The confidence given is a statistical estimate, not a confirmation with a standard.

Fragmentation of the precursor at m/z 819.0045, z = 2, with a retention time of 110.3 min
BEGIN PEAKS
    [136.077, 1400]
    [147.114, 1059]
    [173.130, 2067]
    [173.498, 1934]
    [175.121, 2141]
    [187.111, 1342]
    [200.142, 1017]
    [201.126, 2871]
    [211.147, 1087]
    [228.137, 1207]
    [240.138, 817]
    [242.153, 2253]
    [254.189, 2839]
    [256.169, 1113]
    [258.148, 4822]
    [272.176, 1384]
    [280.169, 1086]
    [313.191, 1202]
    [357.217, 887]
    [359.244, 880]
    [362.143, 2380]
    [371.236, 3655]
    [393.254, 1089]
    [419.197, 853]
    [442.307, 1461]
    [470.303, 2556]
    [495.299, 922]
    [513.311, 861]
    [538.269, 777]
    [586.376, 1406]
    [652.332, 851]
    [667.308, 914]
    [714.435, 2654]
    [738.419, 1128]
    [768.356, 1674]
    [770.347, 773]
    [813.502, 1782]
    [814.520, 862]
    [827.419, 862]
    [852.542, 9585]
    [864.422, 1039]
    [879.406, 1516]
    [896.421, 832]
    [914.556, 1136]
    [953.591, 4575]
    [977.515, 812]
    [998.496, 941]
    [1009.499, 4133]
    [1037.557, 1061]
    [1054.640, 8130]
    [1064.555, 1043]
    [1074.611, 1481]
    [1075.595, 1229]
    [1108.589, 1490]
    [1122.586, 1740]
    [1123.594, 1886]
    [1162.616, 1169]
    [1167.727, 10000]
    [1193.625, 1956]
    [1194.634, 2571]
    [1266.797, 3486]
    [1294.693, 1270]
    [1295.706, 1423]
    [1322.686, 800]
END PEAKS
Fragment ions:
ion	m/z
y11	1167.727
y8	852.542
y10	1054.640
b3	258.148
y9	953.591
b4	371.236
y12	1266.797
internal SL	201.126
b5	470.303
y1	175.121
internal SL-CO	173.130
a5	442.307
y2	272.176
internal PL	211.147
b3-H2O	240.138
Proposed peptides:
1) SGLLVLTTPLASLVPR (99%)
Modifications: none
Calculated mass: 1635.9923 Da
Mass error: +1.3 ppm
Backbone bonds with an ion: 8 of 15
Order not fixed by the main ion series: S1-L3, P9-V14

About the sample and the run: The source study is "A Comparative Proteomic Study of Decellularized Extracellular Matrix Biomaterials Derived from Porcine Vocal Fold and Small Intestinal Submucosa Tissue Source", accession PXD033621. Sample from Sus scrofa. Recorded for this sample: material: small intestinal submucosa; treatment: decellularized (commercial). Digestion enzyme: trypsin. Data acquired on Orbitrap Fusion.